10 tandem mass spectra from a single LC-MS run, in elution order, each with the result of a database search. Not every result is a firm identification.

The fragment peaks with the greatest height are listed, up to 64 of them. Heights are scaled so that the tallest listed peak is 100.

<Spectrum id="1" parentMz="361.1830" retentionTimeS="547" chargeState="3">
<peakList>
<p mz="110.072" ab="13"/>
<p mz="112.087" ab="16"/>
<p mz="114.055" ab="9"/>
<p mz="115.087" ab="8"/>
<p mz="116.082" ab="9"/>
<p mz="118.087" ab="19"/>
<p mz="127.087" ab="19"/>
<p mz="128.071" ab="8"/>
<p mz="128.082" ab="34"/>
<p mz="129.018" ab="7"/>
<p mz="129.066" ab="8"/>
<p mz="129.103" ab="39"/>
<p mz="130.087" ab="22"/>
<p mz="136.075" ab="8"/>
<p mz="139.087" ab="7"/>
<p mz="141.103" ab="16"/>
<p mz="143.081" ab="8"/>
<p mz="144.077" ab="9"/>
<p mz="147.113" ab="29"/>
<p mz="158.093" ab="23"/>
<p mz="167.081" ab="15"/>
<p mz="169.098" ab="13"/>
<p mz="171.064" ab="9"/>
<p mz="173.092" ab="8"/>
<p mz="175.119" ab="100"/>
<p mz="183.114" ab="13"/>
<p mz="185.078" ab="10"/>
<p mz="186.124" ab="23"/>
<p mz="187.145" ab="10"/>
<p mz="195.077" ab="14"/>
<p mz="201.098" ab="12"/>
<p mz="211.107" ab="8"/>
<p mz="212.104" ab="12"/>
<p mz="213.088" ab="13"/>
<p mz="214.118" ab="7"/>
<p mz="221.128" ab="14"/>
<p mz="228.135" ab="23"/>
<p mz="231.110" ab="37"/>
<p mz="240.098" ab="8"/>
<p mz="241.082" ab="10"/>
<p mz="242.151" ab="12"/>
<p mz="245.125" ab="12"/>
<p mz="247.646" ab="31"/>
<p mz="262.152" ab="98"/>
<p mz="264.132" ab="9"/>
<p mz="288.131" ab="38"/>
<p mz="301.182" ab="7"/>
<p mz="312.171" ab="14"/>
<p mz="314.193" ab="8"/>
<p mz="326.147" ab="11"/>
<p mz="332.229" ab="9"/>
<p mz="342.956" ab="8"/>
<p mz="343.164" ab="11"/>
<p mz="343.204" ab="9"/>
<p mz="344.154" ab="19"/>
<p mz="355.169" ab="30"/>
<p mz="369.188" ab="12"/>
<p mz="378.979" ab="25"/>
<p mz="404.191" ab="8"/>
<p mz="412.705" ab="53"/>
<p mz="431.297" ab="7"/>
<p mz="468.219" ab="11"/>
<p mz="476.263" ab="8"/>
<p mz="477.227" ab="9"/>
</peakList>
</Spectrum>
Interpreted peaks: none
Assignment: unknown

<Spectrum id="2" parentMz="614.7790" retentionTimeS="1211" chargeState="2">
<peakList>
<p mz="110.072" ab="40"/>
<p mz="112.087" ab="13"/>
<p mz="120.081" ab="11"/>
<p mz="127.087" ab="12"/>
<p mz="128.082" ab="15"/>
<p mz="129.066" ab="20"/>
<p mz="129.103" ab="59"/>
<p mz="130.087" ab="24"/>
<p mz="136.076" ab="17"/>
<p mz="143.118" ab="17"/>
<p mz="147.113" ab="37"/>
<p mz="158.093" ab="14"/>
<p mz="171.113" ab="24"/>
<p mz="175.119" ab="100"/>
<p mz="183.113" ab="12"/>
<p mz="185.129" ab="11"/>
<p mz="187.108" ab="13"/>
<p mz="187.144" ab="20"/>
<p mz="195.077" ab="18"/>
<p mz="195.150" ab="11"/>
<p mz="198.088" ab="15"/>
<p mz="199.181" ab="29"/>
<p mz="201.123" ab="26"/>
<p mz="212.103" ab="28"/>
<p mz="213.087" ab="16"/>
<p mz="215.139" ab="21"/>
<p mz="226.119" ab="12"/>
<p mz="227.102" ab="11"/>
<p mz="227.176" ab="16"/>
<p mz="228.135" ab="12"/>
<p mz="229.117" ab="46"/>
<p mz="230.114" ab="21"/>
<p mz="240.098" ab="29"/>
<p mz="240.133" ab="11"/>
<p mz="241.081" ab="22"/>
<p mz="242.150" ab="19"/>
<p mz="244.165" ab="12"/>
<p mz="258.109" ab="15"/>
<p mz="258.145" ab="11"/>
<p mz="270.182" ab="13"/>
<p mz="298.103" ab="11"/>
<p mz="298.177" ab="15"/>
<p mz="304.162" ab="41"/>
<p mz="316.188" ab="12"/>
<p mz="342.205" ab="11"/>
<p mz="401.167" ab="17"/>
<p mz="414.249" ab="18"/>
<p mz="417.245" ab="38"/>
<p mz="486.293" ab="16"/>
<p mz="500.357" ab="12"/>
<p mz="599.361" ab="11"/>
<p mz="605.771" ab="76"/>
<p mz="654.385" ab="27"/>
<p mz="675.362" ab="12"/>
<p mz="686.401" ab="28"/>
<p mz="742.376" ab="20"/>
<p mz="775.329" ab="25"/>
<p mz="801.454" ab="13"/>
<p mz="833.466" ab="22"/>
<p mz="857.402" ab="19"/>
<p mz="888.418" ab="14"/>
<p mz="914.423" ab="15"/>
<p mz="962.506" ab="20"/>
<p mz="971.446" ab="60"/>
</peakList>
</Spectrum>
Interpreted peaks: 112.087 (immonium R-NH3), 158.093 (y1-NH3+), 175.119 (y1+), 230.114 (a2+), 240.098 (b2-H2O+), 241.081 (b2-NH3+), 258.109 (b2+), 298.103 (b3-NH3+), 304.162 (y2+), 342.205 (internal-DLI), 417.245 (y3+), 605.771 (precursor-H2O++), 742.376 (y6+), 857.402 (y7+), 914.423 (y8+), 971.446 (y9+)
Assignment: QEGGDN(-nh3)DLIER - 70%

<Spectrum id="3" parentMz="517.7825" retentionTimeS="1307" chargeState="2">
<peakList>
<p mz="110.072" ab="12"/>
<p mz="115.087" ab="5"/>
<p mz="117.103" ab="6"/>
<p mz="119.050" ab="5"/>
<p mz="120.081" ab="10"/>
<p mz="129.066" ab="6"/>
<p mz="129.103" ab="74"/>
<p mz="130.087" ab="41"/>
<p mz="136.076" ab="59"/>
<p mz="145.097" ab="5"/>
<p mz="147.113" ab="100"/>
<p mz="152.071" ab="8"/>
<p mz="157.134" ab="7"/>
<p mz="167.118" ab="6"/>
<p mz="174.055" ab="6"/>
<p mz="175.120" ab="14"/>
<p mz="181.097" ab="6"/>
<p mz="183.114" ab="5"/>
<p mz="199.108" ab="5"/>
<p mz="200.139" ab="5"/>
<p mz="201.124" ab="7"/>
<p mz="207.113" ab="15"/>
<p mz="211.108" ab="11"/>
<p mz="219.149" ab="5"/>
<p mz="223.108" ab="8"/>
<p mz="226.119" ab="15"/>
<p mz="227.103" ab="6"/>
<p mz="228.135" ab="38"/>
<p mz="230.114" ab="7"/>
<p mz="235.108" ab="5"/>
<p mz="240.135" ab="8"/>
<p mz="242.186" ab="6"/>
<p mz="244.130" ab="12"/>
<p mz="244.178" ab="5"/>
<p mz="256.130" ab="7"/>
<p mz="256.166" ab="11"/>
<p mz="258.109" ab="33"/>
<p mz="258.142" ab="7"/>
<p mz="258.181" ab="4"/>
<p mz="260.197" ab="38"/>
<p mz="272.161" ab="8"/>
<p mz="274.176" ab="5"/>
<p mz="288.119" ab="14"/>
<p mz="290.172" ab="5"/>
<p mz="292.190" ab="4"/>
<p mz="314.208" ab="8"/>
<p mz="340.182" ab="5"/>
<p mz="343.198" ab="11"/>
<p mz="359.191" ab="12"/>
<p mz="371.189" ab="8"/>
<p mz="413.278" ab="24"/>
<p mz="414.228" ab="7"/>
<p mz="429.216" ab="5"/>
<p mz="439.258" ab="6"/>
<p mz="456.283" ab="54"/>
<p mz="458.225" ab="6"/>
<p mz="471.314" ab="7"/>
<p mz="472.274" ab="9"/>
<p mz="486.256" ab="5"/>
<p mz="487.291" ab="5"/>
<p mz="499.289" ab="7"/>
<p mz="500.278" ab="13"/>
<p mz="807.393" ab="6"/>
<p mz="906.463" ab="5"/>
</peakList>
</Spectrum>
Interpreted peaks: 129.103 (y1-H2O+), 130.087 (y1-NH3+), 147.113 (y1+), 258.142 (y2-H2O+), 343.198 (b3+), 359.191 (y3-H2O+), 472.274 (y4-H2O+), 807.393 (y6+), 906.463 (y7+)
Assignment: KVDW(ox)LTEK - 65%

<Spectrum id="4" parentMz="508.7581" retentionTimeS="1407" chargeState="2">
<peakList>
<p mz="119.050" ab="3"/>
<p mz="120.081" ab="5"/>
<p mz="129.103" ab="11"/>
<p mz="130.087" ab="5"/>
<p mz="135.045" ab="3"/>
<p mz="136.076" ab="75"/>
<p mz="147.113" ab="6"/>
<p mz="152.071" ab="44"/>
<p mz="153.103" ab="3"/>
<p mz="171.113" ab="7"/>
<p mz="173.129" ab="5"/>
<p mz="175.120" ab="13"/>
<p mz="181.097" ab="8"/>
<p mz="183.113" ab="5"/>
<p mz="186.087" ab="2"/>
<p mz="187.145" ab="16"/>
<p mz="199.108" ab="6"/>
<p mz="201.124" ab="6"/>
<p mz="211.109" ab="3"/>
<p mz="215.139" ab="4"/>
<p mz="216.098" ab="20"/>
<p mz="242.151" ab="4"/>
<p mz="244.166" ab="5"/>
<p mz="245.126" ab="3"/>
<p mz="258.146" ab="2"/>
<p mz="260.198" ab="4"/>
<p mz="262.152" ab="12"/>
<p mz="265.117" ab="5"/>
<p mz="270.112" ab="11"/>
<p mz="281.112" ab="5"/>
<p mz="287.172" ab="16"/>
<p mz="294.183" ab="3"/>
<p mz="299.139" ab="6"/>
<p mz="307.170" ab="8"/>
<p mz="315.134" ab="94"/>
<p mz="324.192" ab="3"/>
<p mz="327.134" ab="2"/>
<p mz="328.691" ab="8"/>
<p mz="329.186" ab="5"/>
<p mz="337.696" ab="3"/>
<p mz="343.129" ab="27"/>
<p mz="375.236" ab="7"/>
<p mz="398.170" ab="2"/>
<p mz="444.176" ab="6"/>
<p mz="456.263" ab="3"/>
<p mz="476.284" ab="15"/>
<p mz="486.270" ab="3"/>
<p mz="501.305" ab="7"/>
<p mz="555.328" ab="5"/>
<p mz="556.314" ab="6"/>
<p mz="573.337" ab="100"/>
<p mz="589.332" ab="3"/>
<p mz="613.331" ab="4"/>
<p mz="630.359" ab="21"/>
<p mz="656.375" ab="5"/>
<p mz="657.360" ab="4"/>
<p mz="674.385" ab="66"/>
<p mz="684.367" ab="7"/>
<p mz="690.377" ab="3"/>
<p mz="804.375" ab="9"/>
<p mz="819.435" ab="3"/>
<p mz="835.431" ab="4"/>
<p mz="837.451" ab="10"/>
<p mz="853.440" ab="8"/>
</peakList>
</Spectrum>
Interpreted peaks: none
Assignment: no confident match

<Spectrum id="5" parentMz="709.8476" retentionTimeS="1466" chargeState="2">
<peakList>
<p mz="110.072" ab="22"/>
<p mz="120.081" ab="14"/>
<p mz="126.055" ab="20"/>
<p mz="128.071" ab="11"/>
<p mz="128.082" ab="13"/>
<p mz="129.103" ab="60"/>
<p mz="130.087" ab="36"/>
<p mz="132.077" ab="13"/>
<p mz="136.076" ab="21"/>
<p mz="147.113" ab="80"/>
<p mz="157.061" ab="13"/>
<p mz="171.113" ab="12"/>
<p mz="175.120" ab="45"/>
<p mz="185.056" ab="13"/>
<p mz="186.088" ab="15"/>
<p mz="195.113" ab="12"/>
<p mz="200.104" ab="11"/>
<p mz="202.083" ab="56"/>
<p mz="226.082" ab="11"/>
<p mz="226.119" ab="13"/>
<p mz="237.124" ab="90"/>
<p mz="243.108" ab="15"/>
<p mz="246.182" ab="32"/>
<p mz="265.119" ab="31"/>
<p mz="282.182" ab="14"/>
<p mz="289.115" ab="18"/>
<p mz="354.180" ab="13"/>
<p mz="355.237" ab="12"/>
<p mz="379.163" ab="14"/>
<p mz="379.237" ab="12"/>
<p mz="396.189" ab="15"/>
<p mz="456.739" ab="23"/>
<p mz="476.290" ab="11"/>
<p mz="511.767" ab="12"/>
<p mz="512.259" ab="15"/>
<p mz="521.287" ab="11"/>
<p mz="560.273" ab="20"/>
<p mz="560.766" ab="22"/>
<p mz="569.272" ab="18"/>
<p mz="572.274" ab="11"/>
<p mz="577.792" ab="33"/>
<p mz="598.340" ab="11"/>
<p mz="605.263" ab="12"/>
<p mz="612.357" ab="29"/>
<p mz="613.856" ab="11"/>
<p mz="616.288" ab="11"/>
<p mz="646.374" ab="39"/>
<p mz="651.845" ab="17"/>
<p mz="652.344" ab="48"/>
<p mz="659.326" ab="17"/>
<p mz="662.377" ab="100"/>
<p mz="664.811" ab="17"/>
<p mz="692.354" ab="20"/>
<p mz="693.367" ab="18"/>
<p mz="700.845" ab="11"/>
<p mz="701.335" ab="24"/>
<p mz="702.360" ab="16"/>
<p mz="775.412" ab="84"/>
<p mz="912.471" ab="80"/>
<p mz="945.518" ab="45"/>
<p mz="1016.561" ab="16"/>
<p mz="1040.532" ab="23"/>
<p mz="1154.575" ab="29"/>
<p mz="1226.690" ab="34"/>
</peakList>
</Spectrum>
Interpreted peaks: 110.072 (immonium H), 136.076 (immonium Y), 175.120 (y1+), 237.124 (a2+), 265.119 (b2+), 379.163 (b3+), 456.739 (y7++), 512.259 (y8-NH3++), 569.272 (y9-NH3++), 577.792 (y9++), 659.326 (y10++), 700.845 (precursor-H2O++), 701.335 (precursor-NH3++), 775.412 (y6+), 912.471 (y7+), 1040.532 (y8+), 1154.575 (y9+)
Assignment: TYNQHYN(-nh3)NLLR - 35%; alternatively TYNQHYNN(-nh3)LLR - 35%
The peaks do not settle the modification site.

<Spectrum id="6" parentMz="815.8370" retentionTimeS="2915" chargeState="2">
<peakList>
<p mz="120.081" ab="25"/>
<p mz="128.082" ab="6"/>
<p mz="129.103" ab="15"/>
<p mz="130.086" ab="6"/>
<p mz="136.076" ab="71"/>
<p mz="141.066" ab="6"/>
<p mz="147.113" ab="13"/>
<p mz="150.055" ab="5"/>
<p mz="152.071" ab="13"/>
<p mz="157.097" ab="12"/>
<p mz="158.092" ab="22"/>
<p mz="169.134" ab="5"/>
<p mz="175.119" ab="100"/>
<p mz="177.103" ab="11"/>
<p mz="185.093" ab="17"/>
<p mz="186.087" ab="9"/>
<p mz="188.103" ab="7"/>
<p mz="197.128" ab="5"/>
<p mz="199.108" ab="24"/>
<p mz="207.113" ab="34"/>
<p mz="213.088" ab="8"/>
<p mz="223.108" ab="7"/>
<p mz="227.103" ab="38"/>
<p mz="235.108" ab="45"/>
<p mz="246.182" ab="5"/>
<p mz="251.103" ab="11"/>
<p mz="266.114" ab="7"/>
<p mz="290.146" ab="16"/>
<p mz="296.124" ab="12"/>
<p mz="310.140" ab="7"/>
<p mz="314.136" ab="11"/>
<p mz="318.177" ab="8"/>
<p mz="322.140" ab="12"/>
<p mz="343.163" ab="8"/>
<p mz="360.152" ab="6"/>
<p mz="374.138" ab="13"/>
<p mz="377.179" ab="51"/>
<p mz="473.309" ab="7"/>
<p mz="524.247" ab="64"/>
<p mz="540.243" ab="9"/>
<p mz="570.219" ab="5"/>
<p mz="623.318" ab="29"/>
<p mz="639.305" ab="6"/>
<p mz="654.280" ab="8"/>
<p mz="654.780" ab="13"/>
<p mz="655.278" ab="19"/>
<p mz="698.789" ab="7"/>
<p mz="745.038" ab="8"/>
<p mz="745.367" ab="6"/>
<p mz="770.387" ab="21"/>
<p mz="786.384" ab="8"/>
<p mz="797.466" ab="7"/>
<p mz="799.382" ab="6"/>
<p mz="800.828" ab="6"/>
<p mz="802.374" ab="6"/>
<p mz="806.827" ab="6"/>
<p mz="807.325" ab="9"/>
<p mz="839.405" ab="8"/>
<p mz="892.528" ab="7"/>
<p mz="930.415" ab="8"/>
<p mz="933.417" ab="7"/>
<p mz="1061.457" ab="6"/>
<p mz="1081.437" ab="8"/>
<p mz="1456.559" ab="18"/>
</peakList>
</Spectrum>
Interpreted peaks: 120.081 (immonium F), 136.076 (immonium Y), 157.097 (internal-SP-CO), 158.092 (y1-NH3+), 175.119 (y1+), 185.093 (internal-SP), 207.113 (a2+), 235.108 (b2+), 290.146 (y2+), 322.140 (b3+), 360.152 (y3-NH3+), 377.179 (y3+), 524.247 (y4+), 570.219 (b5+), 623.318 (y5+), 655.278 (y10++), 698.789 (y11++), 770.387 (y6+), 806.827 (precursor-H2O++), 807.325 (precursor-NH3++), 930.415 (y7+), 1061.457 (y8+), 1456.559 (b12+)
Assignment: YASPEMC(cam)FVFSDR and a sodium ion in place of a proton (+21.982 Da), position not fixed by the fragments - 90%

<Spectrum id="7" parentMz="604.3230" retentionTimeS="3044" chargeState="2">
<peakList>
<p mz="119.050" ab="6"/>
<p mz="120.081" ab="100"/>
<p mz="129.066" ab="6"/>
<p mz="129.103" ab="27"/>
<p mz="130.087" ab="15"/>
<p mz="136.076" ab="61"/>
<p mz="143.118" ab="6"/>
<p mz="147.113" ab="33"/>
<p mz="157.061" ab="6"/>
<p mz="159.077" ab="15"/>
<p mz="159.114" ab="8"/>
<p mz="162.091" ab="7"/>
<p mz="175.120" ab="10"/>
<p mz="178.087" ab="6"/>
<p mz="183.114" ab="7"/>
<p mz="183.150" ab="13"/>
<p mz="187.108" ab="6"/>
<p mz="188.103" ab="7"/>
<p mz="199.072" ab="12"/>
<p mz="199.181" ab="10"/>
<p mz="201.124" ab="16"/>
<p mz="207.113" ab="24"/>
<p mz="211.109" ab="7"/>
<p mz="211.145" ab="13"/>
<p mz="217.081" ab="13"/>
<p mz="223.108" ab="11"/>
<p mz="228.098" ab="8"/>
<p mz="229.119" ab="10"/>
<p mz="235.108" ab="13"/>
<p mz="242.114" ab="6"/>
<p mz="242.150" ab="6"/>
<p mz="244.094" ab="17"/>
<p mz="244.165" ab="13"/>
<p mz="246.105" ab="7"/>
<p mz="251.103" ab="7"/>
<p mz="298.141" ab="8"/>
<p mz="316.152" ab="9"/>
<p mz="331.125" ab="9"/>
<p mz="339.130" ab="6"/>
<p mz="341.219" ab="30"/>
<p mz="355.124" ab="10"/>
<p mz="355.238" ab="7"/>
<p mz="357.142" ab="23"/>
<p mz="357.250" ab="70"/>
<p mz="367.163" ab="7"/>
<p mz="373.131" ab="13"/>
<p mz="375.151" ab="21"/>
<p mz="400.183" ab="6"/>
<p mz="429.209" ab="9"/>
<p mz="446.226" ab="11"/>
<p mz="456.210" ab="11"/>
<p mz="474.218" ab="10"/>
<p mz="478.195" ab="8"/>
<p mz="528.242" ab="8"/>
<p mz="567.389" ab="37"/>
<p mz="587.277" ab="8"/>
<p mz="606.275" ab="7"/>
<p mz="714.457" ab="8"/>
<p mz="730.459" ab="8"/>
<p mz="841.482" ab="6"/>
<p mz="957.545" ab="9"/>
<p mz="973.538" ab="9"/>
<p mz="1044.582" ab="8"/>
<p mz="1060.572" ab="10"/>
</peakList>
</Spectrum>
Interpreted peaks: none
Assignment: no confident match

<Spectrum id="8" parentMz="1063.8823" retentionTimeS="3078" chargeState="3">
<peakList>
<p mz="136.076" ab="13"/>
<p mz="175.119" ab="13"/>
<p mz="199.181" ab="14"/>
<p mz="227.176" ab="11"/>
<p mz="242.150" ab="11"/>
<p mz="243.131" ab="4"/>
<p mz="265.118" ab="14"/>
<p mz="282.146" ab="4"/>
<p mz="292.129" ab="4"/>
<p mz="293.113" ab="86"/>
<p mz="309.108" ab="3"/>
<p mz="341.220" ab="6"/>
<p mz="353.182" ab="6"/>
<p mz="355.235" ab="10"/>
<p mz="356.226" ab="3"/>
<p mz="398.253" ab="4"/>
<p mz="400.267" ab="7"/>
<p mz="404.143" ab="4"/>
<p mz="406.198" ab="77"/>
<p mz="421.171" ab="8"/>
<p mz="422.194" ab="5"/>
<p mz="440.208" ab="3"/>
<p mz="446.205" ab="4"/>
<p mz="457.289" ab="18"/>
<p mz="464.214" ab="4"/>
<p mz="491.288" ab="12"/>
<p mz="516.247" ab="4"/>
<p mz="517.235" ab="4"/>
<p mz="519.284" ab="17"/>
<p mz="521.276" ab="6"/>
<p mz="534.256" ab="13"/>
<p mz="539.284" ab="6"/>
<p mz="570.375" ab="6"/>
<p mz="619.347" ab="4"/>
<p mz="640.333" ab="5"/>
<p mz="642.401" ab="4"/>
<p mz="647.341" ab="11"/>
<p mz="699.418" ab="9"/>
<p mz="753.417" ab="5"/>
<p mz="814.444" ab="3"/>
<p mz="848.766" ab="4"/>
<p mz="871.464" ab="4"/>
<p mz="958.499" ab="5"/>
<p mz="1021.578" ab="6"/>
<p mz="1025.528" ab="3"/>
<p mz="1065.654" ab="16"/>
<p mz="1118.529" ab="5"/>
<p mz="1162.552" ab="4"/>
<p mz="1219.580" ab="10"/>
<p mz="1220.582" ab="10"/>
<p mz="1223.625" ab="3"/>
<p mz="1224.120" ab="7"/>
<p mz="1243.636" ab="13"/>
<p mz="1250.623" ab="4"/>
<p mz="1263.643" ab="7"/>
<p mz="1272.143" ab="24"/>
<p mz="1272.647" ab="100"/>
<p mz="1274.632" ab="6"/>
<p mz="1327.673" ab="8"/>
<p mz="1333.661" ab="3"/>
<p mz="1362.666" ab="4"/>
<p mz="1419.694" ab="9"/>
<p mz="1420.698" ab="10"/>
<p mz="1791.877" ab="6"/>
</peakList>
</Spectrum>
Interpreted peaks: 136.076 (immonium Y), 292.129 (b3+), 521.276 (y4+), 1250.623 (y22++)
Assignment: YAGFIHMKAVAGMKMSYQVQQAINTC(cam)LK selected as M+1 - 25%

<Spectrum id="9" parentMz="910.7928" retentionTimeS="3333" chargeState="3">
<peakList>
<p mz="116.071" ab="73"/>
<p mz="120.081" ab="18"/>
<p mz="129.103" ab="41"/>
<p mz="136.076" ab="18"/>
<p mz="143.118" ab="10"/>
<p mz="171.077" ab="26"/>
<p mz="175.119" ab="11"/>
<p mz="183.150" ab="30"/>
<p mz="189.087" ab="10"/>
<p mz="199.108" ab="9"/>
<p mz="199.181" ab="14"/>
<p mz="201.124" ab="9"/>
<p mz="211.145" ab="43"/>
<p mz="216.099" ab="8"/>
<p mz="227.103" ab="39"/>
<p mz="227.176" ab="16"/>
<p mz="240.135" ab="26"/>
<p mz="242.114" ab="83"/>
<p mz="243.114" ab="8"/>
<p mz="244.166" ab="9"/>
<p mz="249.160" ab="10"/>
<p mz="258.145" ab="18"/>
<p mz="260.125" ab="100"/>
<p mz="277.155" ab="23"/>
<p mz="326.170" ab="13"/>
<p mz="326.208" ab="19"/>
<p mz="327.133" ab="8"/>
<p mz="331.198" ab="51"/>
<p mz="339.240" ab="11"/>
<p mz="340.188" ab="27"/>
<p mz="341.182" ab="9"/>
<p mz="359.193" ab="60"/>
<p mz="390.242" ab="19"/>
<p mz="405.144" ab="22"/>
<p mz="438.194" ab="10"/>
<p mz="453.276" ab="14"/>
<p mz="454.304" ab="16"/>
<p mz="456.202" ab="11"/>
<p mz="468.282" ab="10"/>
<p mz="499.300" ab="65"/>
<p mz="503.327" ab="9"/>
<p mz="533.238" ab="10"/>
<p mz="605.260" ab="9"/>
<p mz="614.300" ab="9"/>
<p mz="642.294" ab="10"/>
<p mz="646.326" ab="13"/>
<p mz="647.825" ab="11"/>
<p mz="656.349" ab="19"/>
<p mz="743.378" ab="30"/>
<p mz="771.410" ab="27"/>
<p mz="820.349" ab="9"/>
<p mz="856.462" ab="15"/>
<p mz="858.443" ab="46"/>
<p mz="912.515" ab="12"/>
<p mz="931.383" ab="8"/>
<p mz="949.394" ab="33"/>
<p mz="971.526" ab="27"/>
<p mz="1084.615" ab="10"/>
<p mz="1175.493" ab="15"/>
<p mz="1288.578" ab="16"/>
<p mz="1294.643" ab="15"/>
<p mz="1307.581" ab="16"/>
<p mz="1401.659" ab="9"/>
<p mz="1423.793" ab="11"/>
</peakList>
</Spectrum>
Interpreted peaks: 116.071 (y1+), 171.077 (b2-H2O+), 189.087 (b2+), 211.145 (y2-H2O+), 240.135 (internal-SAV-H2O), 242.114 (b3-H2O+), 258.145 (internal-SAV), 260.125 (b3+), 326.208 (y3+), 331.198 (a4+), 339.240 (internal-KPL), 340.188 (internal-PEL), 341.182 (b4-H2O+), 359.193 (b4+), 405.144 (internal-SGME), 453.276 (internal-PELL), 454.304 (y4+), 468.282 (internal-EKPL), 605.260 (internal-PSTSTM), 771.410 (y7+), 858.443 (y8+), 971.526 (y9+), 1084.615 (y10+), 1307.581 (b13+), 1423.793 (y13+)
Assignment: TSAVPSTSTMSQEPELLISGMEKPLP - 90%

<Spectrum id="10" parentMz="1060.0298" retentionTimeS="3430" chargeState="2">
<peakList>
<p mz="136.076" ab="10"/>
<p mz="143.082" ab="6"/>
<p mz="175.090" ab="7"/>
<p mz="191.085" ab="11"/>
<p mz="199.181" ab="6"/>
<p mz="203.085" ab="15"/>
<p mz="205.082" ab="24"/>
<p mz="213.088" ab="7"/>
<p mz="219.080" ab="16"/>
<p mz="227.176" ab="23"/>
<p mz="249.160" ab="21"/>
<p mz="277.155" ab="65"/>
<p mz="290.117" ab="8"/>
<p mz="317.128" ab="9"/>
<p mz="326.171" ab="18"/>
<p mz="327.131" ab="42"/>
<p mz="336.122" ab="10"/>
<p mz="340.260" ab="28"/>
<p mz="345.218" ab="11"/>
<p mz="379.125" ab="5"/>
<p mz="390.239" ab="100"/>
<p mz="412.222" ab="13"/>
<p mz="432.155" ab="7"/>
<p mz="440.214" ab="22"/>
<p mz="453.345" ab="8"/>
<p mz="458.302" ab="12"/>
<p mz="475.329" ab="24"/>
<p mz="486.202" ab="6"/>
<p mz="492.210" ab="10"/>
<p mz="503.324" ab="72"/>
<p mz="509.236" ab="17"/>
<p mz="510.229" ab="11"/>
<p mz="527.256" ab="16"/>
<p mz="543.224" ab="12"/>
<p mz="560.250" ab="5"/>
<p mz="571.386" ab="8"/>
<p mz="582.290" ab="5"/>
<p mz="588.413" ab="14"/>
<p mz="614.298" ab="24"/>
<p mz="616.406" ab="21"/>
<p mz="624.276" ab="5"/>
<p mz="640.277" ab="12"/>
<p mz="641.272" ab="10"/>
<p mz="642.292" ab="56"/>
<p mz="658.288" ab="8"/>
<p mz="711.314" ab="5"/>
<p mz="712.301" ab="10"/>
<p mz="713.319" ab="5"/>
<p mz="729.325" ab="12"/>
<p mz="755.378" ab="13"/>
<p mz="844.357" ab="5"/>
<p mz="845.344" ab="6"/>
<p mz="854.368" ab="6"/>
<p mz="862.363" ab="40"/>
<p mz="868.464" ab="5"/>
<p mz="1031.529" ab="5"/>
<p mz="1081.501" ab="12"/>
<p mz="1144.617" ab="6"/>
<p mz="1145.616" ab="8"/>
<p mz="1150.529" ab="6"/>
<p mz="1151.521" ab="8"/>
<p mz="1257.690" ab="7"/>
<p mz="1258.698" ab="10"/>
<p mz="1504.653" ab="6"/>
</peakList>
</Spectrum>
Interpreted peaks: 136.076 (immonium Y), 205.082 (y2+), 249.160 (a2+), 277.155 (b2+), 290.117 (internal-SMA), 317.128 (internal-C(cam)GV), 326.171 (internal-PLD), 327.131 (internal-PDN), 336.122 (y3+), 340.260 (internal-ILL), 390.239 (b3+), 432.155 (internal-DC(cam)GV), 440.214 (internal-PDNL), 475.329 (a4+), 486.202 (internal-PLDC(cam)), 503.324 (b4+), 543.224 (internal-PLDC(cam)G), 588.413 (a5+), 616.406 (b5+), 642.292 (internal-PLDC(cam)GV), 658.288 (internal-PDNLSM), 844.357 (y8-H2O+), 862.363 (y8+), 1257.690 (b11+), 1258.698 (b11+ iso1)
Assignment: LYILLPLDC(cam)GVPDNLSMAD - 90%

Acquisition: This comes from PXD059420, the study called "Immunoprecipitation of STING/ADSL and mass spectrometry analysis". Species: Homo sapiens. The study looks for proteins that interact with STING under hypoxia in a breast cancer cell line, using anti-Flag immunoprecipitation of Flag-STING followed by gel separation and LC-MS/MS. It also maps phosphorylation of purified ADSL by IKKβ in an in vitro kinase assay. Conditions of this sample: strain: BT-549; material: cells; genotype: Flag-STING expression; treatment: anti-Flag immunoprecipitation. Proteins were cut into peptides with trypsin. The measurements used LTQ Orbitrap Elite as the mass spectrometer and HCD for fragmentation.